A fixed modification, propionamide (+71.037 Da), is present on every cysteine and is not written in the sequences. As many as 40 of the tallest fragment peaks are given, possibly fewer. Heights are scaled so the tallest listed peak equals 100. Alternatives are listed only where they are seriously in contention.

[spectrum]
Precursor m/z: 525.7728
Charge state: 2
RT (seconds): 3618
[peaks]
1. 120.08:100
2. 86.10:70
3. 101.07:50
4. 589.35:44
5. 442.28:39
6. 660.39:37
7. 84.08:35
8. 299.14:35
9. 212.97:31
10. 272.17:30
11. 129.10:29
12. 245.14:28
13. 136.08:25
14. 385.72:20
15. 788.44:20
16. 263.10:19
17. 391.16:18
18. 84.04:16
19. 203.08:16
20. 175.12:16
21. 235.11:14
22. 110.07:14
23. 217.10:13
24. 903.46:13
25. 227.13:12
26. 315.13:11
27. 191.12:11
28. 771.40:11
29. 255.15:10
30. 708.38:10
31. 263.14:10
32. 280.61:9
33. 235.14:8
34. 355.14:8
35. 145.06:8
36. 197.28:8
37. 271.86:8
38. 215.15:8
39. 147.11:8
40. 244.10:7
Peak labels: 175.12 (y1+ +R) | 272.17 (y2+ +P) | 442.28 (y4+ +GL) | 589.35 (y5+ +F) | 660.39 (y6+ +A) | 788.44 (y7+ +Q) | 903.46 (y8+ +D) | 263.10 (b2+ +FD) | 391.16 (b3+ +Q) | 255.15 (y2-NH3+) | 771.40 (y7-NH3+) | 235.11 (a2+) | 244.10 (internal DQ) | 315.13 (internal DQA) | 84.04 (Q-NH3 immonium) | 86.10 (L/I immonium) | 101.07 (Q immonium) | 120.08 (F immonium)
Call: FDQAFGLPR (almost certain, 99%)
Modified residues: none
Elemental formula: C49H71N13O13
Explained intensity: 60%
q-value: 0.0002
From protein: Heat shock protein beta-1 (HSPB1, Q3T149)
Organism: Bos taurus
Measured neutral mass: 1049.531 Da
Specificity: one end was not made by the enzyme
Order taken from the database: G6-L7

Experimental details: The sample comes from Bos taurus. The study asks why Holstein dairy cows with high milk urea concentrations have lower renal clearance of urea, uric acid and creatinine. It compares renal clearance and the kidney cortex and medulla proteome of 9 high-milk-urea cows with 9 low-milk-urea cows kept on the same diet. Kidney cortex and medulla powder was lysed, separated by SDS-PAGE, and each lane cut into 10 slices for in-gel trypsin digestion. Peptides were run on EASY-nLC 1200 C18 nanoLC with a Q Exactive HF Orbitrap; slice data merged per animal. Recorded for this sample: strain: German Holstein; material: kidney cortex and medulla; medium: total mixed ration, 15% crude protein. Enzymatic digestion was performed using trypsin. Tandem mass spectra were obtained on Q Exactive HF.